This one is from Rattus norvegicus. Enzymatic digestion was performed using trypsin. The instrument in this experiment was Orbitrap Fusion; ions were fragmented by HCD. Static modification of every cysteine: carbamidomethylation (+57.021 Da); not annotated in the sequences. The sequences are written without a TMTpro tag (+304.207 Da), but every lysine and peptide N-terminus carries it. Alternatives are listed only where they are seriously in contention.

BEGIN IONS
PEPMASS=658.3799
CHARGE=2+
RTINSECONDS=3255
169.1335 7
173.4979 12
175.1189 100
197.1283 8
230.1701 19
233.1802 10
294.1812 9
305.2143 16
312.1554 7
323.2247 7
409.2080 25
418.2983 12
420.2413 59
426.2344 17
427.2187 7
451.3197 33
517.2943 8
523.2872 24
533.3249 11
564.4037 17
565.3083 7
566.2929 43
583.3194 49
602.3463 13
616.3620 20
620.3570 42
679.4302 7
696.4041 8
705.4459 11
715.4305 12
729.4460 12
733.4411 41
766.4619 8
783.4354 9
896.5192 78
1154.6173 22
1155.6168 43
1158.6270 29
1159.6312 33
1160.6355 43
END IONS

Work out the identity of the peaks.
169.13: internal PV-CO | 175.12: y1 | 197.13: internal PV | 294.18: internal PPV | 305.21: tag ion | 312.16: internal PVD | 409.21: internal PPVD | 420.24: b1 | 533.32: b2 | 565.31: y5-H2O | 566.29: y5-NH3 | 583.32: y5 | 602.35: b3-H2O | 620.36: b3 | 696.40: y6 | 705.45: a4 | 715.43: b4-H2O | 733.44: b4 | 783.44: y7 | 896.52: y8

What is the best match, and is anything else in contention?
DLSLPPVDR
Assignment confidence: 99%
Other candidates: none